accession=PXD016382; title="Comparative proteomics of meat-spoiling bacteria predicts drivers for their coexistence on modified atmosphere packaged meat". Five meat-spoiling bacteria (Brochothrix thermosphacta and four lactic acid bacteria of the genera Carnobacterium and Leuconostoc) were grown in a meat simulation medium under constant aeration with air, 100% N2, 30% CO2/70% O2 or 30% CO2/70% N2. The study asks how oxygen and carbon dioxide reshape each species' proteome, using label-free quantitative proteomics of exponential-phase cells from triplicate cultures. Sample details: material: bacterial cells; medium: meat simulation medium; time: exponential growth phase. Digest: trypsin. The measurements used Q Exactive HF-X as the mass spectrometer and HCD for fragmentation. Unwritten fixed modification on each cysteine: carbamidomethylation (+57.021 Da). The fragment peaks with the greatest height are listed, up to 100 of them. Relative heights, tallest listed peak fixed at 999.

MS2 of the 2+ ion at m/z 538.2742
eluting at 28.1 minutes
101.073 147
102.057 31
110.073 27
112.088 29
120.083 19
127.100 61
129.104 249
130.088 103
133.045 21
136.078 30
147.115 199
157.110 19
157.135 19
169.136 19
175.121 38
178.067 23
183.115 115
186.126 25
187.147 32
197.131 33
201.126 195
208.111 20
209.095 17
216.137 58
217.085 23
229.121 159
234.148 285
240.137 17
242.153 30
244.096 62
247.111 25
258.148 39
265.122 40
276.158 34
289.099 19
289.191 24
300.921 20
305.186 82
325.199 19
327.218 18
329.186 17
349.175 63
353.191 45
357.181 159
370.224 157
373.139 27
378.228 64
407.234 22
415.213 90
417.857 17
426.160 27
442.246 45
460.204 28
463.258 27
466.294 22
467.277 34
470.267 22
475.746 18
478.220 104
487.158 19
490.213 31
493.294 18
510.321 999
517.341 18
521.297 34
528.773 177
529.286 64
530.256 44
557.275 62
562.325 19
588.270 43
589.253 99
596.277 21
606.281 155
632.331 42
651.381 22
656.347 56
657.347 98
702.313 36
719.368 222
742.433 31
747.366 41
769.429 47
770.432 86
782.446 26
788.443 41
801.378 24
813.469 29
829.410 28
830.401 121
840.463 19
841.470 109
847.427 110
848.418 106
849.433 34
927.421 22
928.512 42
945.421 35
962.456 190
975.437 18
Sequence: LDQLQEDSK
Confidence: high, 99%
Elemental formula: C44H74N12O19; Mass error: +13.5 ppm; Share of listed intensity explained: 42%; Cleavages seen: 8 of 8; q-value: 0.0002; Observed mass: 1074.534 Da
Matched peaks:
234.148 y_2
129.104 y_1-H2O
719.368 y_6
147.115 y_1
201.126 a_2
962.456 y_8
229.121 b_2
357.181 b_3
606.281 y_5
101.073 Q immonium
830.401 y_7-NH3
847.427 y_7
478.220 y_4
130.088 y_1-NH3
589.253 y_5-NH3
415.213 y_7-H2O++
349.175 y_3
216.137 y_2-H2O
588.270 y_5-H2O
945.421 y_8-NH3
102.057 E immonium
829.410 y_7-H2O
373.139 int(QED)
470.267 b_4
329.186 a_3